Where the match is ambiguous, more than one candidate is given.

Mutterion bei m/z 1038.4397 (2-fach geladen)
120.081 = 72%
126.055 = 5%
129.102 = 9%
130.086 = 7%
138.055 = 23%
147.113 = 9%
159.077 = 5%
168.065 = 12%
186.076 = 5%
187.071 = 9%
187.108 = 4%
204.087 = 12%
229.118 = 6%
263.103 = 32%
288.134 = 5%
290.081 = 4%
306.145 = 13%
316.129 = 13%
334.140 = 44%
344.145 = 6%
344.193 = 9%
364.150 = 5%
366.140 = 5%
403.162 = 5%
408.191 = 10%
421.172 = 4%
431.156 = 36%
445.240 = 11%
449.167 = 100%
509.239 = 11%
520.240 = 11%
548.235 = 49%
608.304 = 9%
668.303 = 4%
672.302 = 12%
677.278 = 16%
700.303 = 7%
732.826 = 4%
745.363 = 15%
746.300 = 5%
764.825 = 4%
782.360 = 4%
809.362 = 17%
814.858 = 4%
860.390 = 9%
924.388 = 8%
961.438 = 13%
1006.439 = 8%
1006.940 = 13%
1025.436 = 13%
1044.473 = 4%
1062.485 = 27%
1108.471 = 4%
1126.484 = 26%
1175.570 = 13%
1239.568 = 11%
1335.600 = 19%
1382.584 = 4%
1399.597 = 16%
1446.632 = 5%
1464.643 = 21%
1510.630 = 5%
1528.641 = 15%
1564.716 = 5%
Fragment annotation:
y1 +K: 147.113
y4 +GGM[+15.9949]: 408.191
y5 +T: 509.239
y6 +Y: 672.302
y7 +H: 809.362
y8 +D: 924.388
y9 +T: 1025.436
y10 +T: 1126.484
y11 +L: 1239.568
y12 +C[+57.0215]: 1399.597
y12^2+: 700.303
y13 +E: 1528.641
y13^2+: 764.825
b2 +[+27.9949]-GT: 187.071
b3 +F: 334.140
b4 +D: 449.167
b5 +V: 548.235
b6 +E: 677.278
y1-H2O: 129.102
y1-NH3: 130.086
y4-CH4SO: 344.193
y5-CH4SO: 445.240
y6-CH4SO: 608.304
y7-CH4SO: 745.363
y8-CH4SO: 860.390
y9-CH4SO: 961.438
y10-CH4SO: 1062.485
y10-H2O: 1108.471
y11-CH4SO: 1175.570
y12-CH4SO: 1335.600
y12-NH3: 1382.584
y12-CH4SO^2+: 668.303
y13-CH4SO: 1464.643
y13-H2O: 1510.630
y13-CH4SO^2+: 732.826
b3-H2O: 316.129
b4-H2O: 431.156
a2: 159.077
a3: 306.145
a4: 421.172
a5: 520.240
prec-CH4SO^2+: 1006.439
internal VE: 229.118
internal FD: 263.103
internal EC[+57.0215]: 290.081
internal DVE: 344.145
internal TFD: 364.150
internal EC[+57.0215]L: 403.162
immonium F: 120.081
prec-CH4SO^2+ isotope: 1006.940
What it could be:
1. [+27.9949]-GTFDVEC[+57.0215]LTTDHYTGGM[+15.9949]K - probable, 90%
Formula: C87H130N22O33S2 | Monoisotopic mass: 2074.8612 Da | Intensity explained: 89% | Backbone bonds with an ion: 14 of 17 | From protein: Ceruloplasmin (Cp, Q61147) | Neutral mass: 2074.865 Da | Residues the ladder does not order: G1-T2, G15-M17

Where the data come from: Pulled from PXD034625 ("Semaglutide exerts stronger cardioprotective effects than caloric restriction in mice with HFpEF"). Sample species: Mus musculus. The sample: material: blood plasma. The digesting enzyme was trypsin. The experiment used HCD for fragmentation.